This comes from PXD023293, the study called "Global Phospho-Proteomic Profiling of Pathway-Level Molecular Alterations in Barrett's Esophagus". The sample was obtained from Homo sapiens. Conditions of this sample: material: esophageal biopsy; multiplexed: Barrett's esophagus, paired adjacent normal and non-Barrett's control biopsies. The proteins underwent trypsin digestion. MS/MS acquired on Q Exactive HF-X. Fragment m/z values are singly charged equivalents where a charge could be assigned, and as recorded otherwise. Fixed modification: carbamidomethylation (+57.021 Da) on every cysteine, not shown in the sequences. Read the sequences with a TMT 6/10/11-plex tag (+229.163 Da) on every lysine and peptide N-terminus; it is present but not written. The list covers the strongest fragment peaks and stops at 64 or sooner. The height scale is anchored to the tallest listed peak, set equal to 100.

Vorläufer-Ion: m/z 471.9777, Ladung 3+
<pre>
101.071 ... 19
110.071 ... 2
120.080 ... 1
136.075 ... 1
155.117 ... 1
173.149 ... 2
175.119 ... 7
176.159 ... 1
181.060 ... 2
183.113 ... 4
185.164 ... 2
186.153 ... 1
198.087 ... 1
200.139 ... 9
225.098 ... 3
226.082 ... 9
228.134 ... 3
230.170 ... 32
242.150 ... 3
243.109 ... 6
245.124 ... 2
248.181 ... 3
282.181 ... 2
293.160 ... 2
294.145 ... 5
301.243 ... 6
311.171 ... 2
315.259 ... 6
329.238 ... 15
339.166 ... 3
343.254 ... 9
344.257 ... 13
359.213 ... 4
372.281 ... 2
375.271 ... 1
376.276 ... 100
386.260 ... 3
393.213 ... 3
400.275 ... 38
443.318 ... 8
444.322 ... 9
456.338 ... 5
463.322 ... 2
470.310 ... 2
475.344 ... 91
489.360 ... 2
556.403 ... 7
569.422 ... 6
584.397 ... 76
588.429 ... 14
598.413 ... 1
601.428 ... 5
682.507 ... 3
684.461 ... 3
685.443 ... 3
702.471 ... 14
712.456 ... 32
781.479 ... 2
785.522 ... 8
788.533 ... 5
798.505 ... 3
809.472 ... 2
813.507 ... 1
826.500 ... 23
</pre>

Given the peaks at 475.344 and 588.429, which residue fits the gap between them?
The residue mass of leucine or isoleucine (L/I) is 113.084, which matches the gap of 113.085.

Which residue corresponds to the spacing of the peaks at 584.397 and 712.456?
The difference is 128.059, which corresponds to glutamine (Q), residue mass 128.059.

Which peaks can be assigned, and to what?
y1 at 376.276 | y2 at 475.344 | b4 at 584.397 | b2 at 400.275 | intact tag at 230.170 | b5 at 712.456 | b6 at 826.500 | imm(Q) at 101.071 | b1 at 329.238 | y4 at 702.471 | y3 at 588.429 | internal-NL-CO at 200.139 | a3 at 443.318 | a4 at 556.403 | a1 at 301.243 | internal-QN at 243.109 | y4-NH3 at 685.443 | internal-NL at 228.134 | a6 at 798.505 | internal-LQ at 242.150 | y4-H2O at 684.461 | b6-NH3 at 809.472 | a2 at 372.281 | y5-NH3 at 813.507

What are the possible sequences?
VAALQNLVK
Reliability: 0.99